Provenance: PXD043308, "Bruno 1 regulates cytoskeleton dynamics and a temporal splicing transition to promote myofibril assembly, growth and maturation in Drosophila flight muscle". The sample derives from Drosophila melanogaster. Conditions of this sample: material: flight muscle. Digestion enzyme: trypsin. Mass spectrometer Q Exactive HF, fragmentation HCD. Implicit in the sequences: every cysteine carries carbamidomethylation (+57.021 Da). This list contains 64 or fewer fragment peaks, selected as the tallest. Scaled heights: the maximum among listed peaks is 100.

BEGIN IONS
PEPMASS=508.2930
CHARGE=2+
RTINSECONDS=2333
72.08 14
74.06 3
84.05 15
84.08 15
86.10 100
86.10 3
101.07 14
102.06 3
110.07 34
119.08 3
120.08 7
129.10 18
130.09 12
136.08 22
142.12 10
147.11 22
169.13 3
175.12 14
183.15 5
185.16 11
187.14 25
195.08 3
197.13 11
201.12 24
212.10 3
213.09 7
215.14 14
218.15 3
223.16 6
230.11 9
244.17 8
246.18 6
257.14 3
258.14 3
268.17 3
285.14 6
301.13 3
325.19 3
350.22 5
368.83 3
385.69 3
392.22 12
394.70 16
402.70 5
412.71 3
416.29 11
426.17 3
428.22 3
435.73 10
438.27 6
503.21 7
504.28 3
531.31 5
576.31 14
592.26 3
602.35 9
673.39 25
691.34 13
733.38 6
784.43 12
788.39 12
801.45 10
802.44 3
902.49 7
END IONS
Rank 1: ITQAADGLVK (prob. 0.99)
Mods: none
Calculated monoisotopic mass: 1014.5710 Da
Explained intensity: 55%
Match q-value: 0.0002
Order not fixed by the main ion series: G7-L8
Fragment annotation: immonium V (72.08); immonium T (74.06); immonium Q-NH3 (84.05); immonium K-NH3 (84.08); immonium L/I (86.10); immonium Q (101.07); y1-H2O (129.10); y1-NH3 (130.09); y1 (147.11); a2 (187.14); b2-H2O (197.13); internal TQ-H2O (212.10); b2 (215.14); internal TQ (230.11); y2 (246.18); b3-H2O (325.19); y8-H2O++ (392.22); y4 (416.29); y5 (531.31); y6 (602.35); y7 (673.39); y8-NH3 (784.43); y8 (801.45); y9 (902.49)